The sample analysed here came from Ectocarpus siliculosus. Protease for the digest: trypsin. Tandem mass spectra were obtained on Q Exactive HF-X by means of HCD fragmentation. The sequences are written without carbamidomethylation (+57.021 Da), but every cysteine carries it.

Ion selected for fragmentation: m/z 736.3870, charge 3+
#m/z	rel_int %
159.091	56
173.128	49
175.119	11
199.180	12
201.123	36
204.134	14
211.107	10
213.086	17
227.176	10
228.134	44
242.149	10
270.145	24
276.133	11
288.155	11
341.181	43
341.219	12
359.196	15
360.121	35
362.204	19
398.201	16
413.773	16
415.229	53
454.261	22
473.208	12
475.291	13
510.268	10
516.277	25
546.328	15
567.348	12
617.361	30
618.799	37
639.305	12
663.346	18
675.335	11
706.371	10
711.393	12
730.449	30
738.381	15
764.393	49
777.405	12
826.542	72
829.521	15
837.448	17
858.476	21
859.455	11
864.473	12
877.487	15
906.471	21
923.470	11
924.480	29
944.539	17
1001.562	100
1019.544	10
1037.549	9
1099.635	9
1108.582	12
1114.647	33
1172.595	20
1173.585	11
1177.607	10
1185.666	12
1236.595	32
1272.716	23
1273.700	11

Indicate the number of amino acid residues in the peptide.
Its length is 20 residues.

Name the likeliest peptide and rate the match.
VQILEAGFLPDM[+15.9949]ITFTPNGK
ID confidence: 95%

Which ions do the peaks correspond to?
y2 at 204.134, b2-NH3 at 211.107, b2 at 228.134, internal-AGF at 276.133, b3 at 341.219, internal-PDM[+15.9949] at 360.121, y4-NH3 at 398.201, y4 at 415.229, internal-LPDM[+15.9949] at 473.208, y5 at 516.277, y11++ at 618.799, y6 at 663.346, y12++ at 675.335, b7 at 711.393, y7 at 764.393, b8 at 858.476, y8-H2O at 859.455, y8 at 877.487, y11-CH4SO at 1172.595, y11 at 1236.595

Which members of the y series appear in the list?
y2, y4, y5, y6, y7, y8, y11 and y12.

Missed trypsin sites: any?
There are none.

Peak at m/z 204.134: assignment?
Ion: y2. m/z: 204.134. Corresponds to the last 2 residues (GK), charge 1+.

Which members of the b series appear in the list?
b2, b3, b7 and b8.